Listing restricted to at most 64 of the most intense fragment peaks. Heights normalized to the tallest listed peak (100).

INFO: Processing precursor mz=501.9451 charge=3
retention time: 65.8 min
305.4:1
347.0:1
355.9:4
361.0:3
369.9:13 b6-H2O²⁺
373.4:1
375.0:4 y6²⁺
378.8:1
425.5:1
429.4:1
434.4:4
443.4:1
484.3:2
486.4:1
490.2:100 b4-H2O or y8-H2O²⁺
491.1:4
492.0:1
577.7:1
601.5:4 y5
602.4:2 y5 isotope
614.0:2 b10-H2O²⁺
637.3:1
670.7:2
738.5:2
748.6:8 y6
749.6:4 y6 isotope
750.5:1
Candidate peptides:
- ELHQFTFDLLIK (prob. 0.90)
Monoisotopic mass: 1502.8133 Da | Precursor mass error: +0.1 ppm | Bonds covered: 2 of 11 | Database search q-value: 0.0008 | Neutral mass: 1502.813 Da | Order taken from the database: E1-T6, D8-K12

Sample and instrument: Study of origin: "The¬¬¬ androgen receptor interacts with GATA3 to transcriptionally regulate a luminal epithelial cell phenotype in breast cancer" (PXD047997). This sample is of Homo sapiens origin. Sample details: material: breast cancer cell line chromatin; extract: chromatin immunoprecipitation (RIME). The proteins underwent trypsin digestion. Instrument = LTQ Orbitrap Velos; fragmentation = CID. Fragment masses are of low resolution, good to about 0.5 m/z.